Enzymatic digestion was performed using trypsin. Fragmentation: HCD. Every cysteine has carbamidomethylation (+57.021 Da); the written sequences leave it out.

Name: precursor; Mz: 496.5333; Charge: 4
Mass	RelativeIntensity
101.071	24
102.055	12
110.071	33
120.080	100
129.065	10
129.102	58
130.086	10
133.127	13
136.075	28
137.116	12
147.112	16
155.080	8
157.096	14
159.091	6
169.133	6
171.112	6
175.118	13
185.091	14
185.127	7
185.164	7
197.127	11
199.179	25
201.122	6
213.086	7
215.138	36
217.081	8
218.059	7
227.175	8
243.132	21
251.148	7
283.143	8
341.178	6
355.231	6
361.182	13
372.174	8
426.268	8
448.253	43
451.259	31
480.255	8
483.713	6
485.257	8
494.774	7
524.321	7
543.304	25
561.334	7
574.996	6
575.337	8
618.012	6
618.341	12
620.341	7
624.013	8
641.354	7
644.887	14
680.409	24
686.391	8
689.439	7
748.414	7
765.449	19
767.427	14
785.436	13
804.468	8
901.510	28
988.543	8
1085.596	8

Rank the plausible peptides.
LEELKATLPSPDKLPGFK 99%

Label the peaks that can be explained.
y(1) +K 147.112
y(4) +PGF 448.253
y(5) +L 561.334
y(6) +K 689.439
y(8) +PD 901.510
y(8)^2 451.259
y(9) +S 988.543
y(9)^2 494.774
y(10) +P 1085.596
y(10)^2 543.304
y(17)^3 624.013
b(2) +LE 243.132
b(3) +E 372.174
b(4) +L 485.257
b(7) +KAT 785.436
y(1)-H2O 129.102
y(1)-NH3 130.086
y(12)-H2O^2 641.354
b(7)-H2O 767.427
a(2) 215.138
internal-PG 155.080
internal-PS-CO 157.096
internal-PS 185.091
internal-PD 213.086
internal-PDK 341.178
imm. E 102.055
imm. F 120.080

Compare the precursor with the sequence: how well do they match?
Compared with the calculated m/z (496.5345), the error amounts to -2.4 ppm.

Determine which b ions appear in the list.
b2, b3, b4 and b7.